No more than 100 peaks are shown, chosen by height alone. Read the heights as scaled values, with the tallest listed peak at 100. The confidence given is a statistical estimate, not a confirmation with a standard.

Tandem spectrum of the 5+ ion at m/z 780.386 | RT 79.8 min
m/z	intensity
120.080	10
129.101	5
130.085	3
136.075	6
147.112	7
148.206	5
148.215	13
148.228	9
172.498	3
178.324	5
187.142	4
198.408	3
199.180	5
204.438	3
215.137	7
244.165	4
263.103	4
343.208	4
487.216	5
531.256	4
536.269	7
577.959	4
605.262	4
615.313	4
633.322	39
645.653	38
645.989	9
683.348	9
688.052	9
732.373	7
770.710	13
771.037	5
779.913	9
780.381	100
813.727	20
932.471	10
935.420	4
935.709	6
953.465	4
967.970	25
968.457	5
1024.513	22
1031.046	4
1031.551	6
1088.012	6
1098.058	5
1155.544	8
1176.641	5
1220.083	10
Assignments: 147.112: y1 +K, 536.269: y4 +PYE, 633.322: y5 +P, 732.373: b13++, 932.471: b17++, 967.970: b18++ +A, 645.653: b18+++, 1024.513: b19++ +L, 683.348: b19+++, 1098.058: b20++ +F, 1155.544: b21++ +D, 770.710: b21+++, 1220.083: b22++ +E, 813.727: b22+++, 129.101: y1-H2O, 130.085: y1-NH3, 615.313: y5-H2O, 780.381: p^5, 263.103: int. FD, 487.216: int. PPYE, 120.080: F immonium, 136.075: Y immonium, 645.989: b18+++ isotope
Peptide: RTSAELHAAFEHLQASNALFDELAADQTQVPPYEK (prob. 90%)
Formula: C172H261N47O57
Explained intensity: 72%
Bonds covered: 10 of 34
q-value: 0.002
From protein: BY PROTMAP: gi|472580707|gb|EMS18485.1| Pol II transcription elongation factor [Rhodosporidium toruloides NP11] gi|647402933|emb|CDR49121.1| RHTO0S23e01068g1_1 [Rhodosporidium toruloides] (FGENESH: predicted gene_1.53, A0A0K3C6C1)
Organism: Rhodotorula toruloides
Measured neutral mass: 3896.894 Da
Residues whose order the peaks leave open: R1-L13, Q14-N17, L23-V30, P32-E34

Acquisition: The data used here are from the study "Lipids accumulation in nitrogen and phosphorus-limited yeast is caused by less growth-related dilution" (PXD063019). Species listed for the study: Yarrowia lipolytica and Rhodotorula toruloides. Sample details: strain: IFO0880; material: cells; method: label-free data-dependent acquisition, Orbitrap Fusion Lumos. Peptides were generated by digestion with trypsin. Fragmented using HCD.